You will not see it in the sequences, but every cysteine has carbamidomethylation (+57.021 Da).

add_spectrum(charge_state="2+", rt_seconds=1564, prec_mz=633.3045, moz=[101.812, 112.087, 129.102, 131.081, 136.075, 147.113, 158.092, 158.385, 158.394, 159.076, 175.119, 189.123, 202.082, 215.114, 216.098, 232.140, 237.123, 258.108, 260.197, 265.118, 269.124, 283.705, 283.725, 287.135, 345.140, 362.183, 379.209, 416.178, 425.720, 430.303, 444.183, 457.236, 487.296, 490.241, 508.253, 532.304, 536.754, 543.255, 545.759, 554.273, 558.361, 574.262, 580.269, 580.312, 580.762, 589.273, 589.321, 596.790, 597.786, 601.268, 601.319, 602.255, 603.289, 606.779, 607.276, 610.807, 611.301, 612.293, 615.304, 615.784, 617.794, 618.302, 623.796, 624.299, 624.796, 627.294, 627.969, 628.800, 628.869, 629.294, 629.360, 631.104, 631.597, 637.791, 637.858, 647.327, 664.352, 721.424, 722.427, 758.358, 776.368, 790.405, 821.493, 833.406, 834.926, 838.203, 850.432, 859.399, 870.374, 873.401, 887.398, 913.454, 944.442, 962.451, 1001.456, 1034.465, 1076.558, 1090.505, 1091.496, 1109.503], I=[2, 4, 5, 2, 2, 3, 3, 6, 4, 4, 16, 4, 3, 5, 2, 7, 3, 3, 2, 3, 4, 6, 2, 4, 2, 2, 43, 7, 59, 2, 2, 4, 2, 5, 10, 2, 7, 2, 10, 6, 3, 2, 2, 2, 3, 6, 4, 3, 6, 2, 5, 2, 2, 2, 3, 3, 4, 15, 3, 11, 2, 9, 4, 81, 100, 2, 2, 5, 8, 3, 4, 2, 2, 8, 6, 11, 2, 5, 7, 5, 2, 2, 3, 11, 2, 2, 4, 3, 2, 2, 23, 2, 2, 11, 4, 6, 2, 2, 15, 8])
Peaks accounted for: [(624.796, "p-17^2"), (624.299, "p-18^2"), (425.720, "y6^2"), (379.209, "y3"), (887.398, "b7"), (175.119, "y1"), (1091.496, "b9"), (647.327, "y5-17"), (962.451, "y7-17"), (833.406, "y6-17"), (545.759, "y8-17^2"), (508.253, "y4"), (416.178, "b4"), (232.140, "y2"), (554.273, "y8^2"), (1034.465, "b8"), (597.786, "y9^2"), (589.273, "y9-17^2"), (490.241, "y7^2"), (215.114, "y2-17"), (758.358, "b6"), (269.124, "b3-18"), (159.076, "b2"), (850.432, "y6"), (287.135, "b3"), (112.087, "imm R-17"), (258.108, "internal QE"), (158.092, "y1-17"), (131.081, "a2"), (1090.505, "y8-17"), (574.262, "a5"), (602.255, "b5"), (664.352, "y5"), (870.374, "b7-17"), (601.268, "internal EWRE"), (216.098, "internal SQ"), (345.140, "internal SQE"), (362.183, "y3-17")]
ID: ASQEWREFGR
How sure: 99%
Modified residues: none
Monoisotopic mass: 1264.5949 Da
Precursor error: -0.3 ppm
Explained intensity: 67%
Backbone bonds with an ion: 9 of 9
Neutral mass: 1264.594 Da
Residues the ladder does not order: none

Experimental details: Conditions of this sample: run type: standard. The spectra were recorded with HCD fragmentation. These are synthetic peptides, not a digest.